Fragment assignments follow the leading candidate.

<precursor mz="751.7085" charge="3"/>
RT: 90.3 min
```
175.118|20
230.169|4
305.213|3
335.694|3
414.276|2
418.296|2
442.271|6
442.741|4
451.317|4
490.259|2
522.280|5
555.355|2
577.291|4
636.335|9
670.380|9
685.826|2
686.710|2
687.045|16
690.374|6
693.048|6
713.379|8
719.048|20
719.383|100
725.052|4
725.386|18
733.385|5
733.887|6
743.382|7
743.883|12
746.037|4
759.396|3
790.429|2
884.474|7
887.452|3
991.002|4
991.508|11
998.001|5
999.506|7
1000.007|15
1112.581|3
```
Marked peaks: 719.048 [precursor-H3PO4+++], 175.118 [y1], 743.883 [y13-H3PO4++ M+1], 636.335 [y11-H3PO4++], 670.380 [b3], 884.474 [b5], 743.382 [y13-H3PO4++], 733.887 [b10-H3PO4++ M+1], 442.271 [b1], 690.374 [y6], 522.280 [y9-H3PO4++], 733.385 [b10-H3PO4++], 746.037 [precursor-NH3+++], 577.291 [y5], 442.741 [b5++], 335.694 [b3++], 305.213 [tag ion], 1112.581 [b7], 759.396 [y7-H3PO4], 887.452 [y8-H3PO4], 490.259 [y4], 414.276 [a1], 555.355 [b2]
Peptide: [TMTpro]-HLDVDLDRQS[Phospho]LSSIDR
Confidence in the match: 0.99
Not ruled out: none in contention
Modifications: a TMTpro tag on the N-terminus and phosphorylation on S10; Formula: C85[13C]7H155N26[15N]2O35P; Explained intensity: 41%; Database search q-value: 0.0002; Order taken from the database: V4-D5, L6-D7, R8-S10, S13-D15

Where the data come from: Recorded for this sample: fraction: 5. Peptides were generated by digestion with trypsin. MS/MS fragmentation: HCD.